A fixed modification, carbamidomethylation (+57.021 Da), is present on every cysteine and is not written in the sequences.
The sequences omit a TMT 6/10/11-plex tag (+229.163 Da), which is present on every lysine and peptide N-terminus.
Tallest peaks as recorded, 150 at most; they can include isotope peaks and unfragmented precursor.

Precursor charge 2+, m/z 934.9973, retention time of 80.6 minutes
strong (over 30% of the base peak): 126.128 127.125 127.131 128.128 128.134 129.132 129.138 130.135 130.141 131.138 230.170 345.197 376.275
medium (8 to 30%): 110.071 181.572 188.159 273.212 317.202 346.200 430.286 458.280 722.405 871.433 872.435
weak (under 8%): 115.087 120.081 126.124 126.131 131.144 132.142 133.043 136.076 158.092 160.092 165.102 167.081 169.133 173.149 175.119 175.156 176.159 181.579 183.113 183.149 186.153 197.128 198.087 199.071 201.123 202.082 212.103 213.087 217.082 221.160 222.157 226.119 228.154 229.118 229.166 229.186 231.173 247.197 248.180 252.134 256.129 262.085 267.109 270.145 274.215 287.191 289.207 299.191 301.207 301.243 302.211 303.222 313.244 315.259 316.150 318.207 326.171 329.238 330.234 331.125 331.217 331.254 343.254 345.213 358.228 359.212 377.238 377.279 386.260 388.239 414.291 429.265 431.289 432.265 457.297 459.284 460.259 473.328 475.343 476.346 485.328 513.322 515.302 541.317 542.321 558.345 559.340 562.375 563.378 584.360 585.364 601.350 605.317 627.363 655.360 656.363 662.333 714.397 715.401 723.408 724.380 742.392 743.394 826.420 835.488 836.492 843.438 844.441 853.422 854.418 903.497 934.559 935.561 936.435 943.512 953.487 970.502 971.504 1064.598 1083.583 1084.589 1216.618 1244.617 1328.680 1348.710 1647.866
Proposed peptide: DLM[Oxidation]NSEVICSVK
Confidence in the match: secure, 99%
Mods: oxidation on M3
Molecular formula: C73[13C]8H139N17[15N]2O26S2
Calculated mass: 1867.9789 Da
Intensity explained: 78%
Backbone bonds with an ion: 8 of 11
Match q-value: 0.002
Observed mass: 1867.980 Da
Explained peaks:
  376.28 y(1) +K
  475.34 y(2) +V
  562.38 y(3) +S
  722.41 y(4) +C
  835.49 y(5) +I
  345.20 b(1) +D
  458.28 b(2) +L
  605.32 b(3) +M[Oxidation]
  541.32 b(3)-CH4SO
  655.36 b(4)-CH4SO
  742.39 b(5)-CH4SO
  871.43 b(6)-CH4SO
  970.50 b(7)-CH4SO
  1083.58 b(8)-CH4SO
  317.20 a(1)
  430.29 a(2)
  316.15 internal-SEV
  331.13 internal-NSE
  133.04 imm. C(cam)
  230.17 tag ion
  126.12 tag reporter
  126.13 tag reporter
  126.13 tag reporter
  127.13 tag reporter
  127.13 tag reporter
  128.13 tag reporter
  128.13 tag reporter
  129.13 tag reporter
  129.14 tag reporter
  130.14 tag reporter
  130.14 tag reporter
  131.14 tag reporter
  131.14 tag reporter
  132.14 tag reporter+i
  231.17 tag ion+i
  318.21 a(1)+i
  346.20 b(1)+i
  377.28 y(1)+i
  431.29 a(2)+i
  459.28 b(2)+i
  476.35 y(2)+i
  542.32 b(3)-CH4SO+i
  563.38 y(3)+i
  656.36 b(4)-CH4SO+i
  723.41 y(4)+i
  743.39 b(5)-CH4SO+i
  836.49 y(5)+i
  872.44 b(6)-CH4SO+i

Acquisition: Derived from Mus musculus. Conditions of this sample: strain: C57BL/6J background; material: hippocampus; time: postnatal day 20; extract: total proteome (phospho-enrichment flow-through), high-pH reversed-phase fraction; tmt mix: 5 control and 5 Ndr1/2 double knockout hippocampi; fraction: high-pH fraction 4. Enzymatic digestion was performed using trypsin. How were the spectra acquired? On Orbitrap Eclipse, using HCD.